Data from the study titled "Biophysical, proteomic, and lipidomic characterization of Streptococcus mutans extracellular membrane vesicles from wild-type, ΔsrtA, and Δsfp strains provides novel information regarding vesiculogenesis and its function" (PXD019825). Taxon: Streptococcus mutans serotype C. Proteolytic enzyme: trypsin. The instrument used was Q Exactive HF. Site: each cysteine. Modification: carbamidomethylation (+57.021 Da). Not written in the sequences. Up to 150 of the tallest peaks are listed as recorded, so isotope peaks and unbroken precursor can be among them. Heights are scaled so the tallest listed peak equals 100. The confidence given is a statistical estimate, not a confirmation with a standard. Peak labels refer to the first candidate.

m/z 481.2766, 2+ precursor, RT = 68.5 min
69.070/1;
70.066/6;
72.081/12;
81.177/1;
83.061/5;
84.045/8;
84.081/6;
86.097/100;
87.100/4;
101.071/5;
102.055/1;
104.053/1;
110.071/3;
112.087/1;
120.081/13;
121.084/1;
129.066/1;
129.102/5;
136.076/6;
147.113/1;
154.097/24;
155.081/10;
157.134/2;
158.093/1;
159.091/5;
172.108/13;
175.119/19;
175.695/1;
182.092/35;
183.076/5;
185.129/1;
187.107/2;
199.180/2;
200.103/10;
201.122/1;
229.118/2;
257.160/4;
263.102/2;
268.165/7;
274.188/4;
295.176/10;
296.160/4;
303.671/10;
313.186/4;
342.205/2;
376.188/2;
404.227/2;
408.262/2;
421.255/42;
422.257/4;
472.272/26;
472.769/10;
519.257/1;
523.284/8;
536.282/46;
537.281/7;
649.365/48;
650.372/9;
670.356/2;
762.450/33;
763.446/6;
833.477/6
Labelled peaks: 175.119: y1 +R, 274.188: y2 +V, 421.255: y3 +F, 536.282: y4 +D, 649.365: y5 +L, 762.450: y6 +I, 200.103: b2 +QA, 313.186: b3 +I, 158.093: y1-NH3, 257.160: y2-NH3, 404.227: y3-NH3, 519.257: y4-NH3, 182.092: b2-H2O, 183.076: b2-NH3, 295.176: b3-H2O, 296.160: b3-NH3, 408.262: b4-H2O, 523.284: b5-H2O, 670.356: b6-H2O, 101.071: a1, 172.108: a2, 472.272: prec-H2O++, 157.134: AI-CO internal, 185.129: AI internal, 201.122: LD-CO internal, 229.118: LD internal, 263.102: DF internal, 342.205: ILD internal, 376.188: LDF internal, 72.081: immonium V, 84.045: immonium Q-NH3, 86.097: immonium L/I, 112.087: immonium R-NH3, 120.081: immonium F, 87.100: immonium L/I iso1, 121.084: immonium F iso1, 422.257: y3 iso1, 537.281: y4 iso1, 650.372: y5 iso1, 763.446: y6 iso1
Candidates, best first:
- QAILDFVR (high, 99%)
Mass error: -0.6 ppm | Matched intensity: 81% | Backbone bonds with an ion: 6 of 7 | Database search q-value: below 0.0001 | Residues the ladder does not order: Q1-A2